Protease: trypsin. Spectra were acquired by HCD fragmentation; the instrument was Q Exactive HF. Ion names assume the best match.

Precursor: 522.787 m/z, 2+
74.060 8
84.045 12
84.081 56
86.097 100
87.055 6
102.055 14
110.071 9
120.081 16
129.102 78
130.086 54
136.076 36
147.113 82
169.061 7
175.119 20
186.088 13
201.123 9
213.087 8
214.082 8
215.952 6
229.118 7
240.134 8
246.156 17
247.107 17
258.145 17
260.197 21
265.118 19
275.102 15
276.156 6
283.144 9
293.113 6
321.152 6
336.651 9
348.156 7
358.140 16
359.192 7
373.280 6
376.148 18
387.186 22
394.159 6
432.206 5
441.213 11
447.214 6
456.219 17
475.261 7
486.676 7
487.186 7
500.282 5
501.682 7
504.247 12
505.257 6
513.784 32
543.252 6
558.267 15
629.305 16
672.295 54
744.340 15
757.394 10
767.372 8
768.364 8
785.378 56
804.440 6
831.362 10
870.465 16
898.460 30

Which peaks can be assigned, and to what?
L/I immonium (86.097), y1 (147.113), y1-H2O (129.102), K-NH3 immonium (84.081), b6 (785.378), y1-NH3 (130.086), b5 (672.295), precursor-H2O++ (513.784), b7 (898.460), y2 (260.197), a7 (870.465), E immonium (102.055), E-H2O immonium (84.045), b5++ (336.651), b6-H2O (767.372), b4 (543.252), y3 (373.280)

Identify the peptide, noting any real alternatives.
QREEELLK
Reliability: almost certain, 98%

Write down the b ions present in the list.
b4, b5, b6 and b7.

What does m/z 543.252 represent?
The signal at m/z 543.252 is annotated b4: the first 4 residues (QREE), charge 1+.

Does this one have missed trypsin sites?
Missed cleavage count: 1; located after R2.

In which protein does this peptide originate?
YARHG domain-containing protein (PBR_0857, D8E0N2), residues 75 to 82.